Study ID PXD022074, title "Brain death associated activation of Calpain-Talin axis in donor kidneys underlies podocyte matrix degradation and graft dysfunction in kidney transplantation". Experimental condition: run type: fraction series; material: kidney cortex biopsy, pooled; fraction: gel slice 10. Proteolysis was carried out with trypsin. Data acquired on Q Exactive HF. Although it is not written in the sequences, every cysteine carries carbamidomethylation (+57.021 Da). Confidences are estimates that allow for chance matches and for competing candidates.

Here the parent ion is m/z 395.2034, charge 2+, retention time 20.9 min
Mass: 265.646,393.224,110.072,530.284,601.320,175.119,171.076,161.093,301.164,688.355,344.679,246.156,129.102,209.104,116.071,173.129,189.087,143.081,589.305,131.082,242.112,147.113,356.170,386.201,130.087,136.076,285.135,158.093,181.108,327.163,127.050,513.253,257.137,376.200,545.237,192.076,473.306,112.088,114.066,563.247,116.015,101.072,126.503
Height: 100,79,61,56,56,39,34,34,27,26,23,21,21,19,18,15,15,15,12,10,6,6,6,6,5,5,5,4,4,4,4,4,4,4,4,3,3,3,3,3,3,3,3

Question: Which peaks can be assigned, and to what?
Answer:
y1 +R 175.119
y2 +A 246.156
y3 +F 393.224
y4 +H 530.284
y4^2+ 265.646
y5 +A 601.320
y5^2+ 301.164
y6 +S 688.355
y6^2+ 344.679
b2 +TS 189.087
y1-NH3 158.093
y3-NH3 376.200
y4-NH3 513.253
b2-H2O 171.076
b3-H2O 242.112
a2 161.093
precursor-H2O^2+ 386.201
int AH-CO 181.108
int AH 209.104
int HF 285.135
int AHF 356.170
immonium H 110.072
immonium R-NH3 112.088

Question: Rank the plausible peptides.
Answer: TSAHFAR (0.99)